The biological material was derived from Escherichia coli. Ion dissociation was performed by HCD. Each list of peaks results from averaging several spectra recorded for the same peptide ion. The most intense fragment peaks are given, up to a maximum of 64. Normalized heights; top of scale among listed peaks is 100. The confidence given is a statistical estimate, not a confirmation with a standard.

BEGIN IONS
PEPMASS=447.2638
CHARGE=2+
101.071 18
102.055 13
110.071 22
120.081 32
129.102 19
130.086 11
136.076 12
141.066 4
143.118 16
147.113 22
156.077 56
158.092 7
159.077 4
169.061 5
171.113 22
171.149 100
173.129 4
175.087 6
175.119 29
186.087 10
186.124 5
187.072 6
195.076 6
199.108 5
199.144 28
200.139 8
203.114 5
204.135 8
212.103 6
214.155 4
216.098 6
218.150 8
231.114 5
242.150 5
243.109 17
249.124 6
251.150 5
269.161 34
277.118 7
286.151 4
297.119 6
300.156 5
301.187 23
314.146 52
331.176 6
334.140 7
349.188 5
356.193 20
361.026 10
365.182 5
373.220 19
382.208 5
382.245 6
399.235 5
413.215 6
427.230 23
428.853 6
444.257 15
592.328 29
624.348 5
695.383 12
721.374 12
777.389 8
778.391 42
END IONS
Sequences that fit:
#1 VVANQIIH [secure]
Elemental formula: C40H68N12O11
Cleavages seen: 5 of 7
Protein: Shikimate kinase 1 (aroK, P0A6D7)
Location: 161-168
Species: Escherichia coli
Stretches of unproven order: N4-Q5
Assigned peaks: 156.077 is y1; 269.161 is y2; 382.245 is y3; 624.348 is y5; 695.383 is y6; 199.144 is b2; 251.150 is y2-H2O; 171.149 is a2; 314.146 is ANQ internal; 356.193 is NQI internal; 413.215 is VANQ internal; 427.230 is ANQI internal; 101.071 is immonium Q; 110.071 is immonium H